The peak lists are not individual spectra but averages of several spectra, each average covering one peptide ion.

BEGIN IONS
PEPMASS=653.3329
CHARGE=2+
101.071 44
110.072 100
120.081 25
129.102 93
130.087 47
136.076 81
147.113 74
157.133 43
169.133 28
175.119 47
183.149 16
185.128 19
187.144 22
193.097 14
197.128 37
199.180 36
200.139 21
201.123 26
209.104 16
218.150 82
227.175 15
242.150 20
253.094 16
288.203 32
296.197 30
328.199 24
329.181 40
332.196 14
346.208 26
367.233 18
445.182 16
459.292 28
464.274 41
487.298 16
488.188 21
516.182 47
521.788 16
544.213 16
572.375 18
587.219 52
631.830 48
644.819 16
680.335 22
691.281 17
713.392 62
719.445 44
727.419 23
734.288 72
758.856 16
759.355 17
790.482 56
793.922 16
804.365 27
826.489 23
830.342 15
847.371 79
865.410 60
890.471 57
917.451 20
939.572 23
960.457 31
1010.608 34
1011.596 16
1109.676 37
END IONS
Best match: GY(+43.01)DHAFLLQAK
Estimated confidence: very strong
Alternative assignments: nothing close
Modifications: carbamylation on Y2
Formula: C60H88N16O17
Calculated mass: 1304.6513 Da
Explained intensity: 60%
From protein: Aldose 1-epimerase (galM, P0A9C3)
Position in protein: 243-253
Species: Escherichia coli
Residues whose order the peaks leave open: G1-Y2
Peak labels:
110.072  imm(H)
129.102  y(1)-H2O
218.150  y(2)
136.076  imm(Y)
847.371  b(7)
147.113  y(1)
734.288  b(6)
790.482  y(7)
587.219  b(5)
516.182  b(4)
130.087  y(1)-NH3
101.071  imm(Q)
719.445  y(6)
464.274  y(8)(2+)
329.181  y(3)-NH3
199.180  int. LL-CO
960.457  b(8)
459.292  y(4)
346.208  y(3)
201.123  y(2)-NH3
120.081  imm(F)
328.199  y(3)-H2O
488.188  a(4)
200.139  y(2)-H2O
242.150  int. LQ
572.375  y(5)
253.094  int. DH
644.819  precursor-NH3(2+)
209.104  int. HA
521.788  y(9)(2+)
227.175  int. LL
332.196  int. AFL

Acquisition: The biological material was derived from Escherichia coli. Fragmentation was carried out by HCD.